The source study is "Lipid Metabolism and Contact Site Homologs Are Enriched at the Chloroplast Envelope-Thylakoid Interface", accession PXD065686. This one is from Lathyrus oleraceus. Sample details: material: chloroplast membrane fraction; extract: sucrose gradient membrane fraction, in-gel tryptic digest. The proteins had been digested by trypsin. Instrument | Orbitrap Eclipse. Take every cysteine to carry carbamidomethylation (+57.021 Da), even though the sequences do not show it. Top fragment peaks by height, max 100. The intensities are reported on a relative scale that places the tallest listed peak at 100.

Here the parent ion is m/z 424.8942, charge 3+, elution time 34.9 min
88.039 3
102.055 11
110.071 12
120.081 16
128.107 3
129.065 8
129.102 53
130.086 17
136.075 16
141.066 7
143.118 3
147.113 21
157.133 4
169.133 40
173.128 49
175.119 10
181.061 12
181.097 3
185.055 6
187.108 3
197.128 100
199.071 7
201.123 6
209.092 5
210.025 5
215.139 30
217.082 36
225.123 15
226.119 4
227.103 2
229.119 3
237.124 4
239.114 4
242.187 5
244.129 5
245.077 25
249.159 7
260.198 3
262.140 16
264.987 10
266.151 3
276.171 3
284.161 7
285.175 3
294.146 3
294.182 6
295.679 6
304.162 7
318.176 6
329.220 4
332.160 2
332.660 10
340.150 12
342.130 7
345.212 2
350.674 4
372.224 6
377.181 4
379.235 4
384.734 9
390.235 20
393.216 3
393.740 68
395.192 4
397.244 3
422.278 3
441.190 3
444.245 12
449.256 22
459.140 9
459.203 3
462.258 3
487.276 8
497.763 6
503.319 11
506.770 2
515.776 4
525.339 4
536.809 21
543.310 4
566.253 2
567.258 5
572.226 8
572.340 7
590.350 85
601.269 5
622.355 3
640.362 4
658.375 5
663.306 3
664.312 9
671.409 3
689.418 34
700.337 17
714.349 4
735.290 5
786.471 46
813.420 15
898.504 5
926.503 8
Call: ELDEPVSLKDK
How sure: confident, 99%
Mods: none
Calculated monoisotopic mass: 1271.6609 Da
Cleavages seen: 8 of 10
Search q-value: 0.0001
Species: Pisum sativum
Peak labels:
immonium D	88.039
a1	102.055
y1-H2O	129.102
y1-NH3	130.086
y1	147.113
y3-NH3++	187.108
a2	215.139
b2-H2O	225.123
y2-H2O	244.129
y2	262.140
internal PVS-H2O	266.151
internal PVS	284.161
y5++	295.679
internal SLK	329.220
b3-H2O	340.150
internal DEP	342.130
y6++	345.212
y3-H2O	372.224
y7-H2O++	384.734
y3	390.235
y7++	393.740
internal PVSL	397.244
internal SLKD	444.245
y8-H2O++	449.256
b9-NH3++	497.763
y4	503.319
y9-H2O++	506.770
y9++	515.776
internal PVSLK	525.339
y5-H2O	572.340
y5	590.350
internal PVSLKD	640.362
y6-H2O	671.409
y6	689.418
y7	786.471